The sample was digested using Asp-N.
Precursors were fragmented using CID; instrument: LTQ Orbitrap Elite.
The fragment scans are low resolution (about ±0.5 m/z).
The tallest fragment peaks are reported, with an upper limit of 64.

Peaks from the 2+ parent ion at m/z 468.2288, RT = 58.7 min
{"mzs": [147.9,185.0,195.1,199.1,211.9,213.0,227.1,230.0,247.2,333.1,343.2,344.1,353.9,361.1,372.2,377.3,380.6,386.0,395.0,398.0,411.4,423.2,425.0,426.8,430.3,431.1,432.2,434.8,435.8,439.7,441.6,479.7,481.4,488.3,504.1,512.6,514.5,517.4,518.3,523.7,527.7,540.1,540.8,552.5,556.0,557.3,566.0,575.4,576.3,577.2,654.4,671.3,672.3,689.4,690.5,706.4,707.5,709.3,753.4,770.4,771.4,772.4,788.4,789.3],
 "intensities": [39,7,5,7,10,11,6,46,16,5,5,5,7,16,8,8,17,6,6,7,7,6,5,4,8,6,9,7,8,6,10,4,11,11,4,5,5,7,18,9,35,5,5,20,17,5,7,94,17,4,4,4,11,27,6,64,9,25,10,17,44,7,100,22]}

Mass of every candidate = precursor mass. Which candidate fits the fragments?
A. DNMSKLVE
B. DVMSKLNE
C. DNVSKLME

The answer is DNMSKLVE, option A. Compare the matched b and y ions: 11 for A, 4 for B and 6 for C.

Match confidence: very strong, 99%
Fragment ions: y1 +E = 147.9, y2 +V = 247.2, y4 +KL = 488.3, y5 +S = 575.4, y6 +M = 706.4, b2 +DN = 230.0, b3 +M = 361.1, b5 +SK = 576.3, b6 +L = 689.4, b7 +V = 788.4, y5-H2O = 557.3, b2-NH3 = 213.0, b6-H2O = 671.3, b6-NH3 = 672.3, b7-H2O = 770.4, b7-NH3 = 771.4, a3 = 333.1, b5 M+1 = 577.2, b6 M+1 = 690.5, y6 M+1 = 707.5, b7-NH3 M+1 = 772.4, b7 M+1 = 789.3